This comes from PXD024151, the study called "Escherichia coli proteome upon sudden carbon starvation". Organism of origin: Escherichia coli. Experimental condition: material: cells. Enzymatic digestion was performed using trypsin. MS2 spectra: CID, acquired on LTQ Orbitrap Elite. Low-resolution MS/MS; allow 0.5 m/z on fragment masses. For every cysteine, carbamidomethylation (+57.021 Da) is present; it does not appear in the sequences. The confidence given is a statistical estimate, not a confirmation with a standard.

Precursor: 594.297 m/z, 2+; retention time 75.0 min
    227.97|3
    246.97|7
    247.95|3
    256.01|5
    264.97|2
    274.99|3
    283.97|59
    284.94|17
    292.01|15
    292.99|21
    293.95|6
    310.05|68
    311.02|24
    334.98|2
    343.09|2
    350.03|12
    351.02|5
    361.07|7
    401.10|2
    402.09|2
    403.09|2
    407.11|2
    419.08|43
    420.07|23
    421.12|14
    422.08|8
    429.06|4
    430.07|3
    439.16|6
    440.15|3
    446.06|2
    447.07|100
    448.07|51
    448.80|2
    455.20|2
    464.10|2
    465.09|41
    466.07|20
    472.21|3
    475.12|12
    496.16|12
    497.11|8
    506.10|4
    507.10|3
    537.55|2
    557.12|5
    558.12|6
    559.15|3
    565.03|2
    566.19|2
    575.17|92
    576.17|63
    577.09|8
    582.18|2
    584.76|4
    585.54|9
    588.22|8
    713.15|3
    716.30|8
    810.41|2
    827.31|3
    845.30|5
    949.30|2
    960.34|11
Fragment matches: 361.07 y2 +WR; 475.12 y3 +N; 588.22 y4 +L; 716.30 y5 +Q; 845.30 y6 +E; 960.34 y7 +D; 227.97 b2 +LN; 472.21 b4 +DE; 713.15 b6 +QL; 585.54 precursor-H2O++
Sequence: LNDEQLNWR (confidence 90%)
Modifications: none
Explained intensity: 8%
Bonds covered: 6 of 8
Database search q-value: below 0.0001
Protein match: 2-succinylbenzoate--CoA ligase (menE, P37353)
Residues: 23-31
Species: Escherichia coli
Observed mass: 1186.579 Da